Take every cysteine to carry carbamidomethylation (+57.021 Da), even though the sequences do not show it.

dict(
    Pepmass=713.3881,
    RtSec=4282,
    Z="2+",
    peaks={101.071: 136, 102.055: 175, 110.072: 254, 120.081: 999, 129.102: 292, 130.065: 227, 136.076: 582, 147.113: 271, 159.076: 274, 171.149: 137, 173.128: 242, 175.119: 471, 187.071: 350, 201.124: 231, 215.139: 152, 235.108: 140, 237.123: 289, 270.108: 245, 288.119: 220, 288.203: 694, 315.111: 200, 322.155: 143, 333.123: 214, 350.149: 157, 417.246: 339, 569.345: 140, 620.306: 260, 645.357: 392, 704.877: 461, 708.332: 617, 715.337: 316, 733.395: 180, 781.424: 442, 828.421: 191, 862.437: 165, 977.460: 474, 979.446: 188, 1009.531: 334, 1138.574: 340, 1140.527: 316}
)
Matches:
1. RGELLPDLDEIR (probable, 90%)
Mods: none
Molecular formula: C61H104N18O21
Calculated monoisotopic mass: 1424.7623 Da
Error: -0.5 ppm
Intensity explained: 31%
Backbone bonds with an ion: 5 of 11
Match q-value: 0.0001
From protein: Malate dehydrogenase (GL50803_0014285, A8BE38)
Organism: Giardia intestinalis
Peak annotations: 175.119: y(1), 288.203: y(2), 417.246: y(3), 645.357: y(5), 569.345: b(5), 781.424: b(7), 1009.531: b(9), 1138.574: b(10), 704.877: precursor-NH3^2+, 102.055: imm. E

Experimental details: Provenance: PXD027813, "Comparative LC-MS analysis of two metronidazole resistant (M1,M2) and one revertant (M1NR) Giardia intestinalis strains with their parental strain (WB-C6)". The sample derives from Giardia lamblia ATCC 50803. Experimental condition: material: trophozoite cells; medium: TYI-S-33; strain: WB-C6; genotype: parental, metronidazole sensitive. Digestion was done with trypsin. Spectra from Q Exactive Plus, fragmentation method HCD.